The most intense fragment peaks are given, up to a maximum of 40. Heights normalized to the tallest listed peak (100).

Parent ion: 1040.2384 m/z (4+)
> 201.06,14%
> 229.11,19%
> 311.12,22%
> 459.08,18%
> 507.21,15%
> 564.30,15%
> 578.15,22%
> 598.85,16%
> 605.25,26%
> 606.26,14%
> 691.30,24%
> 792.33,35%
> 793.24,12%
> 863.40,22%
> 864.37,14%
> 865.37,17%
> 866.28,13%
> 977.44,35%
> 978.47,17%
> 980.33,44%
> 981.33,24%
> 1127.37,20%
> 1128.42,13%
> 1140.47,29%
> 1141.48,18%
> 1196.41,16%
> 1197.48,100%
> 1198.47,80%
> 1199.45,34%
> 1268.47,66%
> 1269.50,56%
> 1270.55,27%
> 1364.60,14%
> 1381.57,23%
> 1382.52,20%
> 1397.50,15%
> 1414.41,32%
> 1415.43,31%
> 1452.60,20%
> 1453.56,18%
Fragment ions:
mz,ion
578.15,y5
691.30,y6 +L
792.33,y7 +T
863.40,y8 +A
977.44,y9 +N
1140.47,y10 +Y
1197.48,y11 +G
1268.47,y12 +A
1381.57,y13 +I
1452.60,y14 +A
311.12,b3 +NPV
865.37,b7
980.33,b8 +D
1127.37,b9 +F
564.30,b9(2+)
1414.41,b12 +SEA
1364.60,y13-NH3
1196.41,b10-H2O
1397.50,b12-NH3
793.24,y7 M+1
864.37,y8 M+1
978.47,y9 M+1
981.33,b8 M+1
1128.42,b9 M+1
1141.48,y10 M+1
1198.47,y11 M+1
1269.50,y12 M+1
1382.52,y13 M+1
1415.43,b12 M+1
1453.56,y14 M+1
Peptide call: NPVYEDFDFSEAPMFTQPLVNTYAIAGYNATLNCSVR
Certainty: strong, 90%
Theoretical neutral mass: 4156.9187 Da
Error: +1.4 ppm
Protein: Myosin-binding protein C, slow-type (MYBPC1, Q00872)
Residues: 1035-1071
Measured neutral mass: 4156.924 Da
Residues whose order the peaks leave open: N1-V3, Y4-F7, S10-A12, P13-Y23, N33-R37

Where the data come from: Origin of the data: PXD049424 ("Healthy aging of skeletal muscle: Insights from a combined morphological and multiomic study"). The sample under study is from Homo sapiens. Sample conditions: material: skeletal muscle biopsy; clinical group: healthy (no neuromuscular disorder); extract: whole tissue protein lysate, tryptic digest. The proteins were cleaved with trypsin. Tandem mass spectra were obtained on Orbitrap Fusion Lumos by means of HCD fragmentation. Fragment m/z values are accurate only to about 0.5.